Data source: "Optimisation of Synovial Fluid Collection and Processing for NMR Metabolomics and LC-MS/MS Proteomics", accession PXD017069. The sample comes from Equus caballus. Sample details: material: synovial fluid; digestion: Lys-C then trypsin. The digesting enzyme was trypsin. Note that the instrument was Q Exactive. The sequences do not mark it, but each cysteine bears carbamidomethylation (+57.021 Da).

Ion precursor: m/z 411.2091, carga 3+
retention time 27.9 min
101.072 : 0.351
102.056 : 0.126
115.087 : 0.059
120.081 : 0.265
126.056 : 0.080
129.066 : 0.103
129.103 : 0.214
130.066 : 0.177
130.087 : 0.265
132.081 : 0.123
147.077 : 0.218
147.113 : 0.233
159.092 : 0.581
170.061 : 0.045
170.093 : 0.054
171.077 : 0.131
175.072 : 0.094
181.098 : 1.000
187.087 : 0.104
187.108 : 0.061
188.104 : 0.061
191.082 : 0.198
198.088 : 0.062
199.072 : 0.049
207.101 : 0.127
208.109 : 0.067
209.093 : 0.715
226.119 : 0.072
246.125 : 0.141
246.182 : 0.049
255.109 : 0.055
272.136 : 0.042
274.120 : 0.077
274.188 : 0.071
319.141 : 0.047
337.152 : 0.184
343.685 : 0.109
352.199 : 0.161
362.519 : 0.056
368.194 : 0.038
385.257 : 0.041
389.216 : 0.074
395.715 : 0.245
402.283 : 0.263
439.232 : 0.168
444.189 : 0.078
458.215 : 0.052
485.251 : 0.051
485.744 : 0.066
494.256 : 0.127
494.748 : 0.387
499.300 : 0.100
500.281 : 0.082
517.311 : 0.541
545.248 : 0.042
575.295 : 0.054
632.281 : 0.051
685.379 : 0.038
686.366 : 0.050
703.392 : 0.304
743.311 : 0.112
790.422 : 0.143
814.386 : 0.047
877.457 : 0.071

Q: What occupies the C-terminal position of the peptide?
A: K = lysine.

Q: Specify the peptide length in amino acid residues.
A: Residues: 10.

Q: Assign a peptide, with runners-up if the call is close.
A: EPQSSWDRVK
Assignment confidence: 0.99
Lower-ranked matches: none found

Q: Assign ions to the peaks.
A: 147.113 [y1], 246.182 [y2], 402.283 [y3], 517.311 [y4], 703.392 [y5], 352.199 [y5^2+], 790.422 [y6], 395.715 [y6^2+], 877.457 [y7], 439.232 [y7^2+], 368.194 [y9^3+], 129.103 [y1-H2O], 130.087 [y1-NH3], 385.257 [y3-NH3], 499.300 [y4-H2O], 500.281 [y4-NH3], 685.379 [y5-H2O], 686.366 [y5-NH3], 343.685 [y5-NH3^2+], 494.256 [y8-H2O^2+], 494.748 [y8-NH3^2+], 209.093 [b2-H2O], 337.152 [b3-H2O], 102.056 [a1], 147.077 [internal SS-CO], 175.072 [internal SS], 226.119 [internal PQ], 246.125 [internal SW-CO], 272.136 [internal DR], 274.120 [internal SW], 458.215 [internal WDR], 545.248 [internal SWDR], 101.072 [immonium Q], 159.092 [immonium W]